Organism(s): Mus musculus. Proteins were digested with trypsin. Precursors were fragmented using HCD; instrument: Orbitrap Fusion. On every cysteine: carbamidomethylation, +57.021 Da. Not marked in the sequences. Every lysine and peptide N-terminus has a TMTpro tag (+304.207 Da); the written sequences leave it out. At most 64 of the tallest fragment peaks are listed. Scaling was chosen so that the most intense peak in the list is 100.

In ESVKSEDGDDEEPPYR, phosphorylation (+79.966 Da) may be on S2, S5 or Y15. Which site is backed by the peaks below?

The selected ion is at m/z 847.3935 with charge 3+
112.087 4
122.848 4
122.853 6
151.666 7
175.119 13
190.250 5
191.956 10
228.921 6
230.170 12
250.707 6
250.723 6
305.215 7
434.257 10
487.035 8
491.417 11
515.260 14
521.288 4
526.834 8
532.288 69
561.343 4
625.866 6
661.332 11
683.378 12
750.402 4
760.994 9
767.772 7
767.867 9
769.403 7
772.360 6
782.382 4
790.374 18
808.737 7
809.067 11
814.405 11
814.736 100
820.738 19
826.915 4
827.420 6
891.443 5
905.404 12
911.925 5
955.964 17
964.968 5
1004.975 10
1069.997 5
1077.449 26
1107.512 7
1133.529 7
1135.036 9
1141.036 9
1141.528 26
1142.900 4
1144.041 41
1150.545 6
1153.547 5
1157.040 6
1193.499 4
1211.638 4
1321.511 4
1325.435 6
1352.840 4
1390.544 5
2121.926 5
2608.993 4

Judged by b2 at 521.288 and b4²⁺ at 526.834, the fit is to S5 and not to S2. There is a fit between y4 at 532.288, y6 at 790.374 and y9 at 1077.449 and S5, and none between y4 at 532.288, y6 at 790.374 and y9 at 1077.449 and Y15. The modification sits at S5, so the peptide is ESVKS(ph)EDGDDEEPPYR.

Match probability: 0.99
Matched peaks:
  112.087 R-NH3 immonium
  175.119 y1
  305.215 cleaved tag
  434.257 b1
  515.260 y4-NH3
  521.288 b2
  526.834 b4²⁺
  532.288 y4
  561.343 b5-H3PO4²⁺
  625.866 b6-H3PO4²⁺
  661.332 y5
  683.378 b7-H3PO4²⁺
  769.403 b9-H3PO4²⁺
  772.360 y6-H2O
  790.374 y6
  814.736 precursor-H3PO4³⁺
  826.915 b10-H3PO4²⁺
  827.420 b10-H3PO4²⁺ isotope
  891.443 b11-H3PO4²⁺
  905.404 y7
  911.925 y13-H3PO4²⁺
  955.964 b12-H3PO4²⁺
  1004.975 y15-H3PO4²⁺
  1077.449 y9
  1321.511 y11
  1390.544 y12-H3PO4